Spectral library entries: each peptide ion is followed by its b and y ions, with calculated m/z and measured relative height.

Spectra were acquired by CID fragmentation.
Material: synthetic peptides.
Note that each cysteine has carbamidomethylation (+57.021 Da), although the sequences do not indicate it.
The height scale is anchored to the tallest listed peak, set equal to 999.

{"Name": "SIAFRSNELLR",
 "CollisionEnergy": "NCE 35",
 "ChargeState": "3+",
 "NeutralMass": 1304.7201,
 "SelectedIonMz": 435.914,
 "Mz": [1018.532, 905.448, 731.405, 662.362, 644.373, 609.851, 575.330, 566.311, 553.309, 530.330, 517.791, 509.769, 453.227, 444.257, 419.229, 401.287, 388.706, 366.206, 331.685, 288.203, 288.169, 272.160, 265.668, 201.147, 201.123, 175.119],
 "i": [1, 1, 1, 1, 1, 4, 2, 1, 999, 4, 62, 1, 4, 13, 2, 8, 2, 2, 1, 4, 4, 11, 1, 132, 132, 2],
 "annotation": ["b9", "b8", "y6", "b6", "y5", "y10++", "b5", "b10++", "y9++", "y4", "y8++", "b9++", "b8++", "y7++", "b4", "y3", "b7++", "y6++", "b6++", "y2", "b5++", "b3", "y4++", "y3++", "b2", "y1"]}

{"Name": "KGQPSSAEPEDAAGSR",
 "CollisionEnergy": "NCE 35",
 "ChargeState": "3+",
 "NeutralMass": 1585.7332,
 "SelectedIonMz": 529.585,
 "Mz": [1126.501, 1089.481, 1011.474, 1002.449, 931.412, 882.432, 802.369, 785.379, 729.826, 706.818, 705.316, 701.316, 663.302, 656.336, 637.286, 634.791, 599.273, 588.760, 585.299, 576.274, 563.754, 506.241, 501.728, 498.267, 466.209, 461.247, 441.719, 411.235, 401.688, 393.193, 390.210, 353.162, 328.672, 319.172, 314.182, 288.640, 262.151, 249.637, 231.127, 206.121, 195.608, 186.124, 175.119],
 "i": [4, 1, 11, 2, 6, 1, 218, 561, 3, 19, 30, 4, 36, 69, 51, 346, 294, 1, 32, 126, 111, 130, 9, 17, 33, 72, 30, 3, 999, 207, 207, 1, 15, 261, 67, 18, 23, 2, 3, 1, 2, 6, 8],
 "annotation": ["b11", "y11", "b10", "y10", "y9", "b9", "y8", "b8", "y15++", "b15++", "y7", "y14++", "b14++", "b7", "y13++", "b13++", "b12++", "y12++", "b6", "y6", "b11++", "b10++", "y10++", "b5", "y9++", "y5", "b9++", "b4", "y8++", "b8++", "y4", "y7++", "b7++", "y3", "b3", "y6++", "y2", "b5++", "y5++", "b4++", "y4++", "b2", "y1"]}

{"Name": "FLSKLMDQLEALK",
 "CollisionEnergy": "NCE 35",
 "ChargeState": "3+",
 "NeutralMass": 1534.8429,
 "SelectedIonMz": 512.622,
 "Mz": [1276.661, 1076.581, 1060.571, 963.497, 947.487, 835.438, 816.446, 720.411, 701.419, 695.376, 694.895, 638.834, 638.352, 603.315, 594.836, 589.371, 573.361, 538.794, 530.789, 482.252, 476.287, 460.277, 418.223, 408.727, 360.709, 351.213, 348.192, 331.234, 295.189, 287.184, 261.160, 260.197, 230.642, 166.121, 147.113],
 "i": [1, 1, 4, 8, 6, 8, 21, 9, 51, 106, 106, 999, 999, 7, 12, 9, 44, 12, 11, 22, 3, 49, 38, 25, 9, 15, 5, 15, 3, 5, 99, 5, 1, 1, 4],
 "annotation": ["b11", "b9", "y9", "b8", "y8", "b7", "y7", "b6", "y6", "b12++", "y12++", "b11++", "y11++", "b10++", "y10++", "b5", "y5", "b9++", "y9++", "b8++", "b4", "y4", "b7++", "y7++", "b6++", "y6++", "b3", "y3", "b5++", "y5++", "b2", "y2", "y4++", "y3++", "y1"]}

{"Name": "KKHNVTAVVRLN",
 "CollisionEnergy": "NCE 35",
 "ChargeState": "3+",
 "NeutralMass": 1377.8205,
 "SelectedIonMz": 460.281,
 "Mz": [985.579, 878.521, 871.536, 779.452, 772.468, 708.415, 671.420, 625.870, 623.891, 607.367, 600.383, 567.349, 561.823, 508.299, 501.314, 493.293, 489.298, 439.764, 436.272, 402.246, 394.256, 390.230, 386.737, 354.711, 336.214, 304.187, 300.695, 257.197, 254.653, 251.161, 246.145, 197.632, 133.061, 129.102],
 "i": [11, 6, 16, 45, 708, 47, 797, 242, 259, 260, 746, 91, 276, 53, 779, 21, 109, 553, 46, 162, 53, 552, 180, 930, 38, 999, 106, 107, 21, 21, 43, 4, 10, 4],
 "annotation": ["y9", "b8", "y8", "b7", "y7", "b6", "y6", "y11++", "b11++", "b5", "y5", "b10++", "y10++", "b4", "y4", "y9++", "b9++", "b8++", "y8++", "y3", "b3", "b7++", "y7++", "b6++", "y6++", "b5++", "y5++", "b2", "b4++", "y4++", "y2", "b3++", "y1", "b2++"]}

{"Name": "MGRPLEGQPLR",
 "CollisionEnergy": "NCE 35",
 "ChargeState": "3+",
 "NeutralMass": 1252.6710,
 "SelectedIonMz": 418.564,
 "Mz": [869.430, 812.462, 741.371, 699.378, 684.350, 570.336, 561.823, 555.307, 533.312, 513.314, 483.745, 455.261, 442.223, 435.219, 385.256, 371.189, 345.170, 342.679, 288.203, 285.672, 278.157, 257.161, 221.615, 193.132, 189.069, 175.119, 173.089],
 "i": [51, 1, 32, 14, 154, 166, 518, 52, 43, 47, 10, 14, 2, 566, 999, 83, 29, 251, 41, 54, 28, 11, 1, 113, 7, 38, 3],
 "annotation": ["b8", "y7", "b7", "y6", "b6", "y5", "y10++", "b5", "y9++", "y4", "b9++", "y8++", "b4", "b8++", "y3", "b7++", "b3", "b6++", "y2", "y5++", "b5++", "y4++", "b4++", "y3++", "b2", "y1", "b3++"]}

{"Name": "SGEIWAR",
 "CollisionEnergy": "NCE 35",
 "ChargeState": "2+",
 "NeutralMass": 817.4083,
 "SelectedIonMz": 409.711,
 "Mz": [731.383, 674.362, 644.304, 573.267, 545.319, 432.235, 387.187, 366.195, 274.103, 273.163, 246.156, 175.119, 145.061],
 "i": [28, 184, 70, 104, 739, 999, 438, 24, 471, 15, 233, 179, 139],
 "annotation": ["y6", "y5", "b6", "b5", "y4", "y3", "b4", "y6++", "b3", "y4++", "y2", "y1", "b2"]}

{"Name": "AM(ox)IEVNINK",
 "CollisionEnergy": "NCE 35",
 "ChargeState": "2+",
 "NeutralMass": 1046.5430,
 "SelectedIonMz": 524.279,
 "Mz": [976.513, 901.445, 829.478, 787.402, 716.394, 674.318, 587.351, 560.275, 488.760, 488.283, 461.206, 415.243, 374.240, 332.164, 294.179, 261.156, 219.080, 147.113],
 "i": [1, 43, 999, 124, 551, 45, 274, 121, 353, 353, 140, 18, 57, 162, 1, 143, 393, 1],
 "annotation": ["y8", "b8", "y7", "b7", "y6", "b6", "y5", "b5", "y8++", "y4", "b4", "y7++", "y3", "b3", "y5++", "y2", "b2", "y1"]}

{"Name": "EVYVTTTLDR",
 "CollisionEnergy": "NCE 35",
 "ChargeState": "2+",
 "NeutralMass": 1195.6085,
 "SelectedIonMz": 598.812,
 "Mz": [1067.573, 1022.504, 968.505, 907.477, 805.441, 794.393, 706.373, 693.345, 605.325, 592.298, 534.290, 504.278, 491.250, 484.756, 403.230, 403.224, 392.182, 353.690, 290.146, 229.118, 175.119],
 "i": [4, 10, 267, 15, 176, 18, 999, 16, 227, 20, 4, 202, 112, 146, 140, 140, 80, 3, 93, 64, 14],
 "annotation": ["y9", "b9", "y8", "b8", "y7", "b7", "y6", "b6", "y5", "b5", "y9++", "y4", "b4", "y8++", "y3", "y7++", "b3", "y6++", "y2", "b2", "y1"]}

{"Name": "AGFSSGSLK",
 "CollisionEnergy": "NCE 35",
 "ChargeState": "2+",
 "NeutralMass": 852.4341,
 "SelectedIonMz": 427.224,
 "Mz": [782.404, 725.383, 707.336, 594.252, 578.314, 507.220, 491.282, 450.198, 404.250, 391.706, 363.195, 363.166, 347.229, 289.661, 276.134, 260.197, 246.145, 202.629, 147.113, 129.066],
 "i": [119, 302, 43, 6, 672, 9, 271, 42, 136, 42, 999, 999, 24, 1, 160, 16, 1, 1, 18, 42],
 "annotation": ["y8", "y7", "b8", "b7", "y6", "b6", "y5", "b5", "y4", "y8++", "y7++", "b4", "y3", "y6++", "b3", "y2", "y5++", "y4++", "y1", "b2"]}

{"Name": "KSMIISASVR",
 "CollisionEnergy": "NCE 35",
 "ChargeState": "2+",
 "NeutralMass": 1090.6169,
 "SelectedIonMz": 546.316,
 "Mz": [963.529, 917.512, 876.497, 818.444, 745.457, 731.412, 660.375, 632.373, 573.343, 519.289, 482.268, 460.259, 432.257, 373.232, 366.210, 361.219, 347.175, 287.175, 274.187, 260.148, 216.134, 175.119],
 "i": [999, 32, 386, 12, 318, 30, 38, 684, 116, 460, 3, 136, 124, 4, 1, 48, 22, 9, 13, 1, 41, 19],
 "annotation": ["y9", "b9", "y8", "b8", "y7", "b7", "b6", "y6", "b5", "y5", "y9++", "b4", "y4", "y7++", "b7++", "y3", "b3", "b5++", "y2", "y5++", "b2", "y1"]}

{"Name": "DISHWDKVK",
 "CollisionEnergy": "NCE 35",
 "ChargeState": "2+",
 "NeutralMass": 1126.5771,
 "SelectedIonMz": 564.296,
 "Mz": [1012.557, 981.479, 899.473, 882.410, 812.441, 754.315, 675.382, 639.289, 506.782, 489.303, 453.209, 450.240, 441.709, 406.724, 377.661, 374.276, 338.195, 320.148, 316.150, 246.181, 229.118, 227.108],
 "i": [1, 418, 401, 248, 207, 595, 607, 167, 990, 183, 134, 999, 298, 339, 20, 313, 12, 13, 30, 115, 78, 3],
 "annotation": ["y8", "b8", "y7", "b7", "y6", "b6", "y5", "b5", "y8++", "y4", "b4", "y7++", "b7++", "y6++", "b6++", "y3", "y5++", "b5++", "b3", "y2", "b2", "b4++"]}

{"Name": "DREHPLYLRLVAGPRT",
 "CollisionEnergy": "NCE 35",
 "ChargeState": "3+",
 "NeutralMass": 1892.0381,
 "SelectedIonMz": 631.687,
 "Mz": [1617.886, 1145.679, 1024.521, 982.616, 911.437, 889.513, 887.497, 869.532, 811.462, 809.447, 760.920, 748.374, 746.941, 732.410, 713.430, 696.891, 678.411, 647.357, 635.290, 600.346, 590.815, 573.343, 538.237, 501.278, 491.811, 456.222, 435.269, 430.241, 401.178, 374.690, 373.219, 357.219, 318.148, 276.167, 272.135, 251.143, 201.093, 187.113],
 "i": [3, 18, 75, 5, 68, 13, 193, 31, 842, 309, 356, 309, 999, 342, 509, 331, 605, 119, 12, 318, 378, 340, 407, 424, 45, 251, 44, 199, 173, 168, 124, 25, 76, 26, 65, 28, 28, 4],
 "annotation": ["b14", "y10", "b8", "y9", "b7", "y15++", "b15++", "y8", "y14++", "b14++", "b13++", "b6", "y13++", "b12++", "y7", "b11++", "y12++", "b10++", "b5", "y6", "b9++", "y10++", "b4", "y5", "y9++", "b7++", "y8++", "y4", "b3", "b6++", "y3", "y7++", "b5++", "y2", "b2", "y5++", "b3++", "y3++"]}